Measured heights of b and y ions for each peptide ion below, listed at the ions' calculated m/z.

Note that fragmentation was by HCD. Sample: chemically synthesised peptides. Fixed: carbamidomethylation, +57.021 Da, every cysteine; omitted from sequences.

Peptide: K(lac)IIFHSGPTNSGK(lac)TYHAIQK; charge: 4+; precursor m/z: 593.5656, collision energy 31
1318.675 / 56 <y11>
1167.616 / 8 <b10>
1117.600 / 62 <y9>
1060.579 / 61 <y8>
1053.573 / 15 <b9>
992.500 / 43 <b17(2+)>
899.448 / 43 <y16(2+)>
860.462 / 184 <y7>
855.472 / 151 <b7>
830.918 / 15 <y15(2+)>
787.402 / 369 <y14(2+)>
759.415 / 619 <y6>
758.891 / 379 <y13(2+)>
756.396 / 33 <b13(2+)>
742.383 / 41 <b19(3+)>
711.419 / 71 <b5>
686.685 / 290 <y18(3+)>
662.002 / 176 <b17(3+)>
659.841 / 182 <y11(2+)>
648.990 / 26 <y17(3+)>
602.820 / 140 <y10(2+)>
596.352 / 68 <y5>
574.360 / 119 <b4>
559.304 / 19 <y9(2+)>
525.271 / 30 <y14(3+)>
506.263 / 204 <y13(3+)>
459.293 / 87 <y4>
440.230 / 143 <y11(3+)>
427.292 / 122 <b3>
402.216 / 43 <y10(3+)>
388.255 / 74 <y3>
380.211 / 85 <y6(2+)>
373.205 / 56 <y9(3+)>
354.198 / 53 <y8(3+)>
314.207 / 634 <b2>
298.679 / 97 <y5(2+)>
275.171 / 72 <y2>
147.113 / 999 <y1>

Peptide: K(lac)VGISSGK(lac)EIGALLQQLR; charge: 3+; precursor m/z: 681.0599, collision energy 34
1271.684 / 53 <b12>
1200.647 / 18 <b11>
1140.674 / 138 <y10>
1030.542 / 247 <b9>
1011.631 / 245 <y9>
901.499 / 100 <b8>
898.547 / 999 <y8>
841.525 / 196 <y7>
770.488 / 314 <y6>
701.383 / 31 <b7>
657.404 / 480 <y5>
644.361 / 23 <b6>
600.827 / 67 <b11(2+)>
572.316 / 35 <b10(2+)>
557.329 / 45 <b5>
544.320 / 389 <y4>
515.774 / 51 <b9(2+)>
470.297 / 131 <b4>
451.253 / 61 <b8(2+)>
416.262 / 137 <y3>
357.213 / 138 <b3>
329.206 / 14 <y5(2+)>
300.192 / 104 <b2>
288.203 / 99 <y2>
175.119 / 210 <y1>

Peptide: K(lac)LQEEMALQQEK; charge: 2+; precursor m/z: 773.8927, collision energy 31
1233.578 / 255 <y10>
1105.519 / 200 <y9>
1015.513 / 9 <b8>
976.477 / 134 <y8>
902.429 / 60 <b7>
847.434 / 328 <y7>
831.392 / 48 <b6>
716.394 / 284 <y6>
700.351 / 280 <b5>
645.357 / 281 <y5>
636.319 / 183 <b10(2+)>
571.309 / 145 <b4>
553.263 / 65 <y9(2+)>
532.273 / 340 <y4>
442.266 / 463 <b3>
424.221 / 18 <y7(2+)>
404.214 / 250 <y3>
314.207 / 999 <b2>
276.155 / 163 <y2>
147.113 / 745 <y1>

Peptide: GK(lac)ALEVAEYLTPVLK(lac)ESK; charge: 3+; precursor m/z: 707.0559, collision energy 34
1086.641 / 159 <y9>
1033.520 / 154 <b9>
973.556 / 373 <y8>
872.509 / 999 <y7>
870.457 / 305 <b8>
775.456 / 92 <y6>
741.414 / 149 <b7>
676.388 / 259 <y5>
670.377 / 93 <b6>
571.309 / 72 <b5>
563.304 / 156 <y4>
487.282 / 49 <y8(2+)>
442.266 / 63 <b4>
436.758 / 269 <y7(2+)>
363.187 / 86 <y3>
329.182 / 231 <b3>
258.145 / 271 <b2>
234.145 / 77 <y2>
147.113 / 178 <y1>

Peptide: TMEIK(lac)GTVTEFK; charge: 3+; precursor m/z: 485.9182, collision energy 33
724.388 / 590 <y6>
623.340 / 494 <y5>
524.271 / 999 <y4>
517.265 / 26 <b9(2+)>
491.266 / 148 <y8(2+)>
423.224 / 444 <y3>
312.174 / 19 <y5(2+)>
294.181 / 15 <y2>
262.639 / 25 <y4(2+)>
233.095 / 12 <b2>
147.113 / 340 <y1>

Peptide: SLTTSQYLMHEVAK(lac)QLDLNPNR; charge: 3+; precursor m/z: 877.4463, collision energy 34
1461.704 / 166 <b13>
1339.733 / 175 <y11>
1291.599 / 144 <b11>
1240.664 / 255 <y10>
1169.627 / 176 <y9>
969.511 / 302 <y8>
951.985 / 149 <b16(2+)>
841.453 / 390 <y7>
728.369 / 431 <y6>
613.342 / 466 <y5>
500.258 / 303 <y4>
386.215 / 308 <y3>
302.171 / 304 <b3>
201.123 / 671 <b2>
175.119 / 999 <y1>

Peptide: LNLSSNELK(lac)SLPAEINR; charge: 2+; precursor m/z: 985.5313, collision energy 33
1629.844 / 127 <y14>
1542.812 / 179 <y13>
1455.780 / 116 <y12>
1341.737 / 100 <y11>
1212.695 / 237 <y10>
1099.611 / 430 <y9>
899.495 / 582 <y8>
812.462 / 214 <y7>
758.368 / 67 <b7>
699.378 / 999 <y6>
602.326 / 26 <y5>
531.289 / 45 <y4>
428.250 / 50 <b4>
402.246 / 108 <y3>
341.218 / 63 <b3>
289.162 / 75 <y2>
228.134 / 352 <b2>
175.119 / 169 <y1>

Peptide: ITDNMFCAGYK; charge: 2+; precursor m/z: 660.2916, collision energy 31
1206.492 / 323 <y10>
1105.444 / 303 <y9>
990.417 / 184 <y8>
953.386 / 4 <b8>
876.374 / 163 <y7>
745.334 / 353 <y6>
598.265 / 245 <y5>
553.226 / 71 <y9(2+)>
438.235 / 275 <y4>
367.198 / 262 <y3>
330.166 / 244 <b3>
310.176 / 62 <y2>
215.139 / 584 <b2>
147.113 / 999 <y1>

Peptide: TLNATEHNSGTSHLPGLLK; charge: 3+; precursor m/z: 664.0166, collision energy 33
1360.733 / 45 <y13>
1223.674 / 93 <y12>
1213.544 / 42 <b12>
1109.631 / 44 <y11>
1022.599 / 52 <y10>
888.455 / 269 <y17(2+)>
831.434 / 117 <y16(2+)>
809.384 / 44 <b16(2+)>
795.915 / 96 <y15(2+)>
777.498 / 35 <y7>
745.392 / 72 <y14(2+)>
732.347 / 52 <b14(2+)>
680.870 / 106 <y13(2+)>
675.805 / 64 <b13(2+)>
640.439 / 157 <y6>
607.276 / 35 <b12(2+)>
527.355 / 519 <y5>
430.302 / 36 <y4>
400.219 / 39 <b4>
329.182 / 66 <b3>
260.197 / 113 <y2>
215.139 / 187 <b2>
187.144 / 999 <y3(2+)>
147.113 / 156 <y1>